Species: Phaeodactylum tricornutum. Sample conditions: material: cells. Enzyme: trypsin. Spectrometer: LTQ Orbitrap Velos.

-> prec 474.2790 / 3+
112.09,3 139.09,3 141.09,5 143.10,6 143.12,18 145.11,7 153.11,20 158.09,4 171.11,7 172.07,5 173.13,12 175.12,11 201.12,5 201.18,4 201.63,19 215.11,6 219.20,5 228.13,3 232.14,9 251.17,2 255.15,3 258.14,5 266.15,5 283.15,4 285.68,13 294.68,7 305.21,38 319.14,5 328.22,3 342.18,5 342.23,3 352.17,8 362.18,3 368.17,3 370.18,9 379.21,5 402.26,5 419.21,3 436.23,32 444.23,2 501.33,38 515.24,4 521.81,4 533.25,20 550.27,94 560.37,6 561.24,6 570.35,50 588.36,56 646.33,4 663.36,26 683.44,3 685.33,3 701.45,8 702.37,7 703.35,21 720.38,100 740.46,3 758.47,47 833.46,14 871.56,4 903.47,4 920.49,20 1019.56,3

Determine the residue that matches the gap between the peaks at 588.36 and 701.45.
Gap 113.09: leucine or isoleucine (L/I), residue mass 113.08.

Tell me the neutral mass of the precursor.
1419.815 Da, found by subtracting 1.00728 from the m/z and multiplying the difference by 3.

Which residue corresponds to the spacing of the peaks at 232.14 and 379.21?
The step is 147.07; phenylalanine (F) has residue mass 147.07 and matches it.

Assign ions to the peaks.
175.12 [y1 +R], 232.14 [y2 +G], 379.21 [y3 +F], 436.23 [y4 +G], 550.27 [y5 +N], 663.36 [y6 +I], 720.38 [y7 +G], 833.46 [y8 +L], 920.49 [y9 +S], 1019.56 [y10 +V], 402.26 [b1 +(+304.21)-P], 501.33 [b2 +V], 588.36 [b3 +S], 701.45 [b4 +L], 758.47 [b5 +G], 871.56 [b6 +I], 158.09 [y1-NH3], 215.11 [y2-NH3], 362.18 [y3-NH3], 419.21 [y4-NH3], 533.25 [y5-NH3], 646.33 [y6-NH3], 703.35 [y7-NH3], 903.47 [y9-NH3], 570.35 [b3-H2O], 683.44 [b4-H2O], 740.46 [b5-H2O], 560.37 [a3], 143.12 [int(LG-CO)], 171.11 [int(LG)], 172.07 [int(NG)], 173.13 [int(SL-CO)], 201.12 [int(SL)], 228.13 [int(IN)], 258.14 [int(SLG)], 319.14 [int(NGF)], 112.09 [imm R-NH3], 305.21 [tag ion]

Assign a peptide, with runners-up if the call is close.
(+304.21)-PVSLGINGFGR, firm